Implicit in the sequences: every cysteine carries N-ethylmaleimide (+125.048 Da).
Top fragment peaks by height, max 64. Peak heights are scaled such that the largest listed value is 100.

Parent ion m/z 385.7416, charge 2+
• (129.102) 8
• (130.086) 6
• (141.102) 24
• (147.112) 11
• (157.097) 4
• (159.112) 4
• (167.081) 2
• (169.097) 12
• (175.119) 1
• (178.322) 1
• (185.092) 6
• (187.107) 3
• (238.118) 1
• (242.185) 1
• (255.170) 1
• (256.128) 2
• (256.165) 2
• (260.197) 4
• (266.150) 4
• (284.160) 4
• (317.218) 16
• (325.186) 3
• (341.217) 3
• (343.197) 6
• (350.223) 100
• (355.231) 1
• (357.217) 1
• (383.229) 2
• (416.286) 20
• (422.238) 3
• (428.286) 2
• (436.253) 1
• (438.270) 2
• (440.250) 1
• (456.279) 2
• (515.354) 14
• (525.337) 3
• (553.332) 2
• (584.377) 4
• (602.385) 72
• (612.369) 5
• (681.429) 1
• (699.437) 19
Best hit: APSVVGLK
How sure: almost certain, 99%
PTMs: none
Molecular formula: C35H63N9O10
Theoretical neutral mass: 769.4698 Da
Bond coverage: 7 of 7
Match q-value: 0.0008
Measured neutral mass: 769.469 Da
Identified fragments:
• (129.102) 8 <y1-H2O>
• (130.086) 6 <y1-NH3>
• (141.102) 24 <a2>
• (147.112) 11 <y1>
• (157.097) 4 <internal VG>
• (159.112) 4 <internal SV-CO>
• (167.081) 2 <internal PS-H2O>
• (169.097) 12 <b2>
• (175.119) 1 <?>
• (178.322) 1 <?>
• (185.092) 6 <internal PS>
• (187.107) 3 <internal SV>
• (238.118) 1 <b3-H2O>
• (242.185) 1 <y2-H2O>
• (255.170) 1 <?>
• (256.128) 2 <b3>
• (256.165) 2 <internal VVG>
• (260.197) 4 <y2>
• (266.150) 4 <internal PSV-H2O>
• (284.160) 4 <internal PSV>
• (317.218) 16 <y3>
• (325.186) 3 <?>
• (341.217) 3 <y7-H2O^2>
• (343.197) 6 <internal SVVG>
• (350.223) 100 <y7^2>
• (355.231) 1 <?>
• (357.217) 1 <?>
• (383.229) 2 <internal PSVV>
• (416.286) 20 <y4>
• (422.238) 3 <?>
• (428.286) 2 <?>
• (436.253) 1 <b5-H2O>
• (438.270) 2 <?>
• (440.250) 1 <internal PSVVG>
• (456.279) 2 <?>
• (515.354) 14 <y5>
• (525.337) 3 <?>
• (553.332) 2 <internal PSVVGL>
• (584.377) 4 <y6-H2O>
• (602.385) 72 <y6>
• (612.369) 5 <?>
• (681.429) 1 <y7-H2O>
• (699.437) 19 <y7>

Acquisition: The study's record names Yarrowia lipolytica and Rhodotorula toruloides. Experimental condition: strain: IFO0880; material: cells; method: label-free data-dependent acquisition, Orbitrap Fusion Lumos. Digestion enzyme: trypsin. MS/MS fragmentation: HCD.